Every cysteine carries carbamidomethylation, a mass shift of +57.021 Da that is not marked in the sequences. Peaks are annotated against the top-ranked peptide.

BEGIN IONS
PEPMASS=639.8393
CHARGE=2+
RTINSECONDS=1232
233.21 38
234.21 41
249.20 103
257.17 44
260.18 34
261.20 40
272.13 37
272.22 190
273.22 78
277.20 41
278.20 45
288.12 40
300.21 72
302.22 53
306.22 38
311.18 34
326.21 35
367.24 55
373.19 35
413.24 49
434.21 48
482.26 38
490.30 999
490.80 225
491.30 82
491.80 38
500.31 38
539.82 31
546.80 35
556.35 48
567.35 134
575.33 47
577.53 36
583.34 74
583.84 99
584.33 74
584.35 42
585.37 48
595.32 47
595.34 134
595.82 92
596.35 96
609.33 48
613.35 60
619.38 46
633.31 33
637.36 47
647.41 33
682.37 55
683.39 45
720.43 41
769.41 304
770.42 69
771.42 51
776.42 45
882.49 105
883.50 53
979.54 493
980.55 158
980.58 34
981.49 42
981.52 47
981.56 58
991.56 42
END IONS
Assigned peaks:
mz,ion
367.24,y3
567.35,y5
682.37,y6
769.41,y7
882.49,y8
979.54,y9
490.30,y9^2
300.21,b2
272.22,a2
770.42,y7 13C
883.50,y8 13C
980.55,y9 13C
Sequences that fit:
1) LWPISDSIYGK (very high)
Mods: none
Molecular formula: C61H91N13O17
Theoretical neutral mass: 1277.6656 Da
Mass error: -1.2 ppm
Intensity explained: 49%
Bond coverage: 6 of 10
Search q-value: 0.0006
Protein: Maintenance of telomere capping protein 5 (MTC5, Q03897)
Organism: Saccharomyces cerevisiae
Measured neutral mass: 1277.664 Da
Order taken from the database: L1-W2, S7-I8, Y9-K11

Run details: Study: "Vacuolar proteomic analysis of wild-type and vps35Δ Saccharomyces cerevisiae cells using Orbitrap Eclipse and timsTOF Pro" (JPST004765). The specimen is from Saccharomyces cerevisiae. Experimental condition: strain: BY4741; material: isolated vacuoles; genotype: vps35 deletion; time: stationary phase. Protease: trypsin. Fragment masses are of low resolution, good to about 0.5 m/z.